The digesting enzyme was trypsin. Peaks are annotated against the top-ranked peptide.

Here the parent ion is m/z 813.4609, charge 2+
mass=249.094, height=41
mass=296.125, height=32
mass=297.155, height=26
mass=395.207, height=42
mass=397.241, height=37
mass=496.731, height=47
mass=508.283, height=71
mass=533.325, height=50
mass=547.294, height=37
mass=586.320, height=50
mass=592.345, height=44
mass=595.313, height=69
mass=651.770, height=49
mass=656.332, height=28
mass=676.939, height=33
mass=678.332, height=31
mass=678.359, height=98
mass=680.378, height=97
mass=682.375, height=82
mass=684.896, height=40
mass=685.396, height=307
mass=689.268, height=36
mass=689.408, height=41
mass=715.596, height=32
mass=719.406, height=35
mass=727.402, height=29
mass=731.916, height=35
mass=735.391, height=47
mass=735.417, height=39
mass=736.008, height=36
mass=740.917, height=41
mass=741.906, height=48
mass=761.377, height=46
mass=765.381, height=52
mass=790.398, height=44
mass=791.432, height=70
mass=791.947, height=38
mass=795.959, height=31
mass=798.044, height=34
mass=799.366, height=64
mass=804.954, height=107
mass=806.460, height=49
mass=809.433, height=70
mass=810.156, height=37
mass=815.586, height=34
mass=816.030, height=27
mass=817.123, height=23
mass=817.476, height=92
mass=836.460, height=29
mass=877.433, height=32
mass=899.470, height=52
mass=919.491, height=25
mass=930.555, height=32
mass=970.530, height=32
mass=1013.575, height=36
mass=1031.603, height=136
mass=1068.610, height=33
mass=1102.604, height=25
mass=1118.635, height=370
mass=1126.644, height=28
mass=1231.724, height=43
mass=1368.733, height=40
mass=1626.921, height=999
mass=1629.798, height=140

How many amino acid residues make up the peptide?
Residues: 15.

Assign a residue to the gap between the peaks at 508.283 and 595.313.
The spacing comes out at 87.030. That corresponds to serine (S), residue mass 87.032.

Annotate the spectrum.
y5 533.325; y7 +VG 689.408; y8 +Q 817.476; y9 +L 930.555; y10 +T 1031.603; y11 +S 1118.635; y12 +L 1231.724; y13++ +H 684.896; y14++ +T 735.417; b3 +[Carbamidomethyl]-VTH 395.207; b4 +L 508.283; b5 +S 595.313; b7 +TL 809.433; b10++ +QVG 547.294; y10-H2O 1013.575; b6-H2O 678.359; b7-H2O 791.432; b8-H2O 919.491; b13-NH3++ 682.375; prec-NH3++ 804.954

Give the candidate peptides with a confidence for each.
[Carbamidomethyl]-VTHLSTLQVGSLSVK 0.85 or another sequence or form 0.15